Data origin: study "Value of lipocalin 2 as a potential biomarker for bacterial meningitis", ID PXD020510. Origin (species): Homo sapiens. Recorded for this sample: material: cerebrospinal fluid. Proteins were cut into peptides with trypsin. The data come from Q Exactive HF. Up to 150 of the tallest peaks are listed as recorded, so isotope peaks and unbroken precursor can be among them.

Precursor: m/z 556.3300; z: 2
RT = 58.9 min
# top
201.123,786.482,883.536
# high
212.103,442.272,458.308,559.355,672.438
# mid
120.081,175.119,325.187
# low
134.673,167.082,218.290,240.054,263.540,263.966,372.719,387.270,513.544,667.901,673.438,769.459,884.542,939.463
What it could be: {"DIPNLTALVR": "confident, 99%"}
Calculated monoisotopic mass: 1110.6397 Da; Matched intensity: 88%; Organism: Homo sapiens; Measured neutral mass: 1110.645 Da; Residues whose order the peaks leave open: D1-I2, L8-V9
Fragment ions:
- 175.119: y(1)
- 387.270: y(3)
- 458.308: y(4)
- 559.355: y(5)
- 672.438: y(6)
- 786.482: y(7)
- 883.536: y(8)
- 442.272: y(8)++
- 769.459: y(7)-NH3
- 201.123: a(2)
- 212.103: int(PN)
- 325.187: int(IPN)
- 673.438: y(6) iso1
- 884.542: y(8) iso1